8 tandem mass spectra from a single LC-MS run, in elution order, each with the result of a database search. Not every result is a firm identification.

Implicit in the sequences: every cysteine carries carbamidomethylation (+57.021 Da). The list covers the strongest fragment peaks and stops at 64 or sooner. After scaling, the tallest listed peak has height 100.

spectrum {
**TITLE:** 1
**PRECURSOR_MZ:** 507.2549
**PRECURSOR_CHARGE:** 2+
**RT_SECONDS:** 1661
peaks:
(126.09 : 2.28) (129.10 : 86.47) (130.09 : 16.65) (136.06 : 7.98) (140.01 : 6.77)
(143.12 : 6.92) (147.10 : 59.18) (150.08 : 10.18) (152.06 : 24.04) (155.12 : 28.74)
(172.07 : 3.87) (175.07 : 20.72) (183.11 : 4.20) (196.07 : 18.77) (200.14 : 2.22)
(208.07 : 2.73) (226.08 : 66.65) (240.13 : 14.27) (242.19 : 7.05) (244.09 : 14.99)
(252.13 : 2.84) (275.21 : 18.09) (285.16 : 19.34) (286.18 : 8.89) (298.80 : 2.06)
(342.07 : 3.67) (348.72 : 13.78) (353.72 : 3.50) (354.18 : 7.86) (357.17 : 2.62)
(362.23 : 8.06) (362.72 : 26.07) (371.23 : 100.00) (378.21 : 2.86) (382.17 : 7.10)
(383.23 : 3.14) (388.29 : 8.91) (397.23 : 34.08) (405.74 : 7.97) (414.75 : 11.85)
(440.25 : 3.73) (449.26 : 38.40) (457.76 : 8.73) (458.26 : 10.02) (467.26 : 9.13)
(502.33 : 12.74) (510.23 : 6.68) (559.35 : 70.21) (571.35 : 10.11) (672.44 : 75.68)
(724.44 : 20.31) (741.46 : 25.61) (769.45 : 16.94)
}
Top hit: SSS[+79.9663]LGNLKK (99%)
PTMs: phosphorylation on S3; Elemental formula: C39H73N12O17P; Calculated mass: 1012.4954 Da
Peak annotations: 130.09 = y1-NH3+; 175.07 = b2+; 244.09 = b3-H3PO4+; 275.21 = y2+; 285.16 = int LGN; 342.07 = b3+; 357.17 = b4-H3PO4+; 371.23 = y7-H3PO4++; 388.29 = y3+; 414.75 = y8-H3PO4++; 458.26 = prec-H3PO4++; 502.33 = y4+; 559.35 = y5+; 672.44 = y6+; 741.46 = y7-H3PO4+

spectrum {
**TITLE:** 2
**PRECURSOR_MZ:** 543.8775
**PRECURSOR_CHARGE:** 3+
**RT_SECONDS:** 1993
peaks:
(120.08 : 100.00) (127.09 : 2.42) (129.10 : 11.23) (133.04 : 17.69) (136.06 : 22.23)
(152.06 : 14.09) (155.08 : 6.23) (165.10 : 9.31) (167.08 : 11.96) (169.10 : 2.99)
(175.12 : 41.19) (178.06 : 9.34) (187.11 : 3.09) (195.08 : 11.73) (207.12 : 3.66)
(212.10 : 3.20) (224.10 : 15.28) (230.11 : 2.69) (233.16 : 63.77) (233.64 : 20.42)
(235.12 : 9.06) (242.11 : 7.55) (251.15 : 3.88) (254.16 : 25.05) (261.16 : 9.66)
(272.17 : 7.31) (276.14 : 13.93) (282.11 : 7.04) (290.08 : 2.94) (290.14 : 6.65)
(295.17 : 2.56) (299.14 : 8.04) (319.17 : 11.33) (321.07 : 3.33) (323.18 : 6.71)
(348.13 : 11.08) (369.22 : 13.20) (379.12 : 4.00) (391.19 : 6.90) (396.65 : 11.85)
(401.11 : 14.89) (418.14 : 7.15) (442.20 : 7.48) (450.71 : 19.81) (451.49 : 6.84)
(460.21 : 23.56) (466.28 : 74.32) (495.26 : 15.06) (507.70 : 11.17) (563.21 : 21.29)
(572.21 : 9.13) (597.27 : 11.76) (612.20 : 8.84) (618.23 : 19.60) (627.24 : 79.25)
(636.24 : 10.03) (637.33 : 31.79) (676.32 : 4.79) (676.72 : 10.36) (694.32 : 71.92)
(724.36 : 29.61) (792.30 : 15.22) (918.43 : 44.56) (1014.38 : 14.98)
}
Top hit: LFQECCPHS[+79.9663]TDR (98%)
PTMs: phosphorylation on S9; Elemental formula: C63H97N20O25PS2; Calculated mass: 1628.6113 Da
Peak annotations: 120.08 = imm F; 133.04 = imm C(cam); 175.12 = y1+; 207.12 = int PH-CO; 233.16 = a2+; 235.12 = int PH; 261.16 = b2+; 276.14 = int FQ; 290.08 = int EC; 290.14 = y2+; 299.14 = y5-H3PO4++; 321.07 = int CC; 348.13 = y5++; 391.19 = y3+; 396.65 = y6++; 418.14 = int QEC; 460.21 = y4-H3PO4+; 507.70 = y8-H3PO4++; 572.21 = y9-H3PO4++; 597.27 = y5-H3PO4+; 612.20 = y9-H2O++; 636.24 = y10-H3PO4++; 676.72 = y10-NH3++; 694.32 = y6-H3PO4+; 792.30 = y6+; 1014.38 = y8-H3PO4+

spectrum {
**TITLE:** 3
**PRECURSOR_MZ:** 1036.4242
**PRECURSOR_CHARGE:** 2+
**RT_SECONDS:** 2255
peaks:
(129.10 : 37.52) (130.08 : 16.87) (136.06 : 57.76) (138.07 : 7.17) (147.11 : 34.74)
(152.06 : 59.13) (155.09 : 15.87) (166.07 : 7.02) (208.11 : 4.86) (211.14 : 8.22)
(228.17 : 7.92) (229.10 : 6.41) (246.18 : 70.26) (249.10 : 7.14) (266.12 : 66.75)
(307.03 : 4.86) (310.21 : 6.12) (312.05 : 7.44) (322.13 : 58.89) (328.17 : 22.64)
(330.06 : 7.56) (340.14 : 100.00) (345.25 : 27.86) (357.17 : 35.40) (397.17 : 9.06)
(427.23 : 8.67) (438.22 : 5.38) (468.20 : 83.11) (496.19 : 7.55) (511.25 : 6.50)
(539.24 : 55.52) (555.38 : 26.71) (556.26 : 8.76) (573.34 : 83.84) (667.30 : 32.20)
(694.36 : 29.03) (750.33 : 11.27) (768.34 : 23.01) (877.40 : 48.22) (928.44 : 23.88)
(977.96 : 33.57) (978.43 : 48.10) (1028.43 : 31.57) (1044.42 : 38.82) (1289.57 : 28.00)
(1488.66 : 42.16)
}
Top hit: AMHQAQTMEGCSS[+79.9663]PMVVK (85%) or AMHQAQTMEGCS[+79.9663]SPMVVK (15%)
The peaks do not settle the modification site.
PTMs: phosphorylation on S13; Elemental formula: C80H135N24O30PS4; Calculated mass: 2070.8396 Da
Peak annotations, assuming the first: 129.10 = y1-H2O+; 130.08 = y1-NH3+; 147.11 = y1+; 228.17 = y2-H2O+; 229.10 = int PM; 246.18 = y2+; 266.12 = int HQ; 322.13 = b3-H2O+; 328.17 = int PMV; 340.14 = b3+; 345.25 = y3+; 397.17 = int MHQ; 427.23 = int PMVV; 468.20 = b4+; 511.25 = a5+; 539.24 = b5+; 573.34 = y5+; 667.30 = b6+; 750.33 = b7-H2O+; 768.34 = b7+; 1028.43 = b9+; 1044.42 = y9+

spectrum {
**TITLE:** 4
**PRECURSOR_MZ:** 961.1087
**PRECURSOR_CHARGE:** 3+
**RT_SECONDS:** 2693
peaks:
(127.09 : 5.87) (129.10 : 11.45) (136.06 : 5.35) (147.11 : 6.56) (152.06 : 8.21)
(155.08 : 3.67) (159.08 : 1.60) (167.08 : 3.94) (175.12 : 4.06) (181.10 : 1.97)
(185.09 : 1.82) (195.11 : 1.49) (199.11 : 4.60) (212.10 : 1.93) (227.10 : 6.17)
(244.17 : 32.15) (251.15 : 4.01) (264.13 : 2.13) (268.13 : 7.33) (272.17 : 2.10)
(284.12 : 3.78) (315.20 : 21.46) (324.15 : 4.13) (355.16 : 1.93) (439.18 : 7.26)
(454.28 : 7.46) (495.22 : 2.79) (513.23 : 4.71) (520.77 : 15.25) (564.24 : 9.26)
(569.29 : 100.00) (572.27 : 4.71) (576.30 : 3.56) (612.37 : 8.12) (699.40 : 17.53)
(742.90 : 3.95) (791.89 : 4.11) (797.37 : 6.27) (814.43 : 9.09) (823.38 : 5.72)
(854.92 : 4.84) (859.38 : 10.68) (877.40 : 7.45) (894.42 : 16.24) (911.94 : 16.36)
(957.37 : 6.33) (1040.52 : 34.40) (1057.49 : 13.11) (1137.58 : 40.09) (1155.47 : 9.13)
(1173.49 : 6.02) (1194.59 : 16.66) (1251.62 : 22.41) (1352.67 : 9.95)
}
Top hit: AGPEGTS[+79.9663]PPTPTPSTATGGPPEDSPTVAPK (80%) or AGPEGTSPPT[+79.9663]PTPSTATGGPPEDSPTVAPK (15%)
The peaks do not settle the modification site.
Peak annotations, assuming the first: 127.09 = int GP-CO; 129.10 = y1-H2O+; 147.11 = y1+; 155.08 = int GP; 159.08 = int GT; 167.08 = int PS-H2O; 181.10 = int PT-H2O; 185.09 = int PS; 195.11 = int PP; 199.11 = int PT; 212.10 = int GGP; 227.10 = int PE; 244.17 = y2+; 284.12 = int GPE; 315.20 = y3+; 324.15 = int PPE; 355.16 = b4+; 439.18 = int PPED; 495.22 = b6-H2O+; 513.23 = b6+; 520.77 = y10++; 569.29 = y11++; 612.37 = y6+; 699.40 = y7+; 814.43 = y8+; 854.92 = y18++; 877.40 = b10-H3PO4+; 957.37 = b10-H2O+; 1040.52 = y10+; 1137.58 = y11+; 1155.47 = b12-H2O+; 1173.49 = b12+; 1194.59 = y12+; 1251.62 = y13+; 1352.67 = y14+

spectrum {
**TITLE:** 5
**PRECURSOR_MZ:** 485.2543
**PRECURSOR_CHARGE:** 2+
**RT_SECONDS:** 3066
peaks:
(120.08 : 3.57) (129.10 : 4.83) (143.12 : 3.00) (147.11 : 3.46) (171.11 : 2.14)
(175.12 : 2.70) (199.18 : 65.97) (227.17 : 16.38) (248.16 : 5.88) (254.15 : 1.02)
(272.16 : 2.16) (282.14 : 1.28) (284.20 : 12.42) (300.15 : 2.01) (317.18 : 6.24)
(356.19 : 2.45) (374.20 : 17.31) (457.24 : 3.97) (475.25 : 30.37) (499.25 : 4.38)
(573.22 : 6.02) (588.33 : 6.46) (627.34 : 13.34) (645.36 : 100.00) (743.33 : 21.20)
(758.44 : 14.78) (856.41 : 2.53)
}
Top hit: LLGLTGS[+79.9663]TK (95%)
PTMs: phosphorylation on S7; Elemental formula: C39H73N10O16P; Calculated mass: 968.4944 Da
Peak annotations: 129.10 = y1-H2O+; 143.12 = int LG-CO; 147.11 = y1+; 171.11 = int LG; 199.18 = a2+; 227.17 = b2+; 248.16 = y2+; 254.15 = int GLT-H2O; 272.16 = int GLT; 284.20 = b3+; 317.18 = y3-H3PO4+; 374.20 = y4-H3PO4+; 475.25 = y5-H3PO4+; 573.22 = y5+; 588.33 = y6-H3PO4+; 645.36 = y7-H3PO4+; 743.33 = y7+; 758.44 = y8-H3PO4+; 856.41 = y8+

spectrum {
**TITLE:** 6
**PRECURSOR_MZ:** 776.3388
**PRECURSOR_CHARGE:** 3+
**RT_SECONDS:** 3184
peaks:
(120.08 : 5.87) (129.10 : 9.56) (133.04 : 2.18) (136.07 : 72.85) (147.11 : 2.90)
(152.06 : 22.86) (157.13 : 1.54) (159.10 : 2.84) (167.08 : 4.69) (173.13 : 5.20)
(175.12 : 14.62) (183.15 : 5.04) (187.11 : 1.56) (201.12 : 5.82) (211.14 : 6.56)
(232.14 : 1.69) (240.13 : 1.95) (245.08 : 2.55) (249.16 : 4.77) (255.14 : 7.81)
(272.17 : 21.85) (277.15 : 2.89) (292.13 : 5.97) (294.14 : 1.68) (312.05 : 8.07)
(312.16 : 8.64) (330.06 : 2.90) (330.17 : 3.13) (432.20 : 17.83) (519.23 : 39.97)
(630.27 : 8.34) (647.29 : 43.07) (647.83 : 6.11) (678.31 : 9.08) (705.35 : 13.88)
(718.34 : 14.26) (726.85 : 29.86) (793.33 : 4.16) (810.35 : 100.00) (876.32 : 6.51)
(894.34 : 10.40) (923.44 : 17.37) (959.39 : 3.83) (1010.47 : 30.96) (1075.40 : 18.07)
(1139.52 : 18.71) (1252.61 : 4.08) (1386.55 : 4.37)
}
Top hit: KNS[+79.9663]NVDSSYLESLYQSCPR (40%) or KNSNVDS[+79.9663]SYLESLYQSCPR (30%) or KNSNVDSSY[+79.9663]LESLYQSCPR (15%) or KNSNVDSS[+79.9663]YLESLYQSCPR (10%)
The peaks do not settle the modification site.
Peak annotations, assuming the first: 133.04 = imm C(cam); 173.13 = int SL-CO; 175.12 = y1+; 201.12 = int SL; 249.16 = int YL-CO; 255.14 = y2-NH3+; 272.17 = y2+; 277.15 = int YL; 292.13 = int YQ; 312.16 = int LES-H2O; 330.17 = int LES; 432.20 = y3+; 519.23 = y4+; 630.27 = y5-NH3+; 647.29 = y5+; 793.33 = y6-NH3+; 810.35 = y6+; 894.34 = b8-H2O+; 923.44 = y7+; 1010.47 = y8+; 1075.40 = b9+; 1139.52 = y9+; 1252.61 = y10+; 1386.55 = b12-H2O+

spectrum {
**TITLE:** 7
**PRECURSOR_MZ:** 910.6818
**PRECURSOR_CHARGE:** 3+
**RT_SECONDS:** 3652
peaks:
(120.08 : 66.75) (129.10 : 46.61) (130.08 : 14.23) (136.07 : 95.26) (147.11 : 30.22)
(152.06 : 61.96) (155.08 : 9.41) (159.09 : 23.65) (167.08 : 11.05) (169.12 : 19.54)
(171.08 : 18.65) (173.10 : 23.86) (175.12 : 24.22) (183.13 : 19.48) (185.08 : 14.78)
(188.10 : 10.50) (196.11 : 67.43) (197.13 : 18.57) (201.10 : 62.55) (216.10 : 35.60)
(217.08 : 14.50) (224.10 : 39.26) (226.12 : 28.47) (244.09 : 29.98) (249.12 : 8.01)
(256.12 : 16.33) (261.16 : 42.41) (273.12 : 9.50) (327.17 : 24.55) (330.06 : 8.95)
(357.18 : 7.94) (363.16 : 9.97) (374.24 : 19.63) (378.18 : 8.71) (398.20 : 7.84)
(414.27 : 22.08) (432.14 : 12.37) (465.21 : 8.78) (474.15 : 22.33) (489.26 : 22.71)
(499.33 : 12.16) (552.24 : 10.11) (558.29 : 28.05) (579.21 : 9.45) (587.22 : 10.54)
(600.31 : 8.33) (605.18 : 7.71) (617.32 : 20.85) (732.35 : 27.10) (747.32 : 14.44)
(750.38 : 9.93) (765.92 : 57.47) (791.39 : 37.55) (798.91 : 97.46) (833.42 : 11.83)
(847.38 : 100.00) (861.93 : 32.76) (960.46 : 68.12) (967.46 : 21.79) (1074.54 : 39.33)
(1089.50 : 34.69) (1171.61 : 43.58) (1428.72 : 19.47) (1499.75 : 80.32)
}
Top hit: NTFT[+79.9663]DWSDNDSDYEIDDQDLNK (35%) or NTFTDWSDNDS[+79.9663]DYEIDDQDLNK (30%) or NTFTDWS[+79.9663]DNDSDYEIDDQDLNK (20%) or NTFTDWSDNDSDY[+79.9663]EIDDQDLNK (10%)
The peaks do not settle the modification site.
Peak annotations, assuming the first: 120.08 = imm F; 129.10 = y1-H2O+; 147.11 = y1+; 188.10 = a2+; 216.10 = b2+; 261.16 = y2+; 357.18 = int QDL; 363.16 = b3+; 374.24 = y3+; 432.14 = int SDND; 474.15 = int DDQD; 489.26 = y4+; 617.32 = y5+; 732.35 = y6+; 847.38 = y7+; 960.46 = y8+; 1089.50 = y9+

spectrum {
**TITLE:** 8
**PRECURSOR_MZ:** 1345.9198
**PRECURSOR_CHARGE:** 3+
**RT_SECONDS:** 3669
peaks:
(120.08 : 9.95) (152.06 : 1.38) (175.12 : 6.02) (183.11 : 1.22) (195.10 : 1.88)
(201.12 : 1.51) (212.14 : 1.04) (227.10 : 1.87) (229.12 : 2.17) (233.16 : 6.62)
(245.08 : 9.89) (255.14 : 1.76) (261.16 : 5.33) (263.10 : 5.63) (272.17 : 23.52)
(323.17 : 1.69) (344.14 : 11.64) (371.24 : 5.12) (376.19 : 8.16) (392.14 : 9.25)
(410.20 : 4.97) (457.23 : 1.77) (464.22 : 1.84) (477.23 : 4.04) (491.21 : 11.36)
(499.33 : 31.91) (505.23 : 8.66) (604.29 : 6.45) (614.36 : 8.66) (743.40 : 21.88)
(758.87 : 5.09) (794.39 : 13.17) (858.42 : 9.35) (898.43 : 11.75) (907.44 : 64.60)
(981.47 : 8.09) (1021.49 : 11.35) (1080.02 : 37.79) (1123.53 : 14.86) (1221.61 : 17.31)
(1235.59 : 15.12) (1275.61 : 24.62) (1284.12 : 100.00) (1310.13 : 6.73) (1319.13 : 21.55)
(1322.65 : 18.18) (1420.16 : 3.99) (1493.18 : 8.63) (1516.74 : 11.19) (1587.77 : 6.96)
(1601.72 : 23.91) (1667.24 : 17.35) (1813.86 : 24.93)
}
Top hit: IFDEVMGCFSDSPPQS[+79.9663]PTFPEAGHTSLYDEDKVPR (65%) or IFDEVMGCFSDS[+79.9663]PPQSPTFPEAGHTSLYDEDKVPR (35%)
The peaks do not settle the modification site.
Peak annotations, assuming the first: 120.08 = imm F; 175.12 = y1+; 183.11 = int SL-H2O; 201.12 = int SL; 227.10 = int PE; 229.12 = int EV; 233.16 = a2+; 245.08 = int DE; 255.14 = y2-NH3+; 261.16 = b2+; 263.10 = int FD; 272.17 = y2+; 323.17 = int PPQ; 344.14 = int DEV; 371.24 = y3+; 376.19 = b3+; 392.14 = int FDE; 410.20 = int SPPQ; 477.23 = a4+; 491.21 = int FDEV; 499.33 = y4+; 505.23 = b4+; 604.29 = b5+; 614.36 = y5+; 743.40 = y6+; 758.87 = y13++; 794.39 = y14++; 858.42 = y7+; 898.43 = y16-H2O++; 907.44 = y16++; 1021.49 = y8+; 1080.02 = y19++; 1221.61 = y10+; 1275.61 = y23-H3PO4++; 1319.13 = y24-H3PO4++; 1322.65 = y11+; 1420.16 = y26-H3PO4++; 1516.74 = y13+; 1587.77 = y14+; 1813.86 = y16+

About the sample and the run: Sample source (organism): Homo sapiens. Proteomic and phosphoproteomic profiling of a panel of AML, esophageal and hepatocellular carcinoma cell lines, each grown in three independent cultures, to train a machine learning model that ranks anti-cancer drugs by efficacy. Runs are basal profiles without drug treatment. Sample details: material: cancer cell line. Proteolysis was carried out with trypsin. The instrument in this experiment was Q Exactive Plus.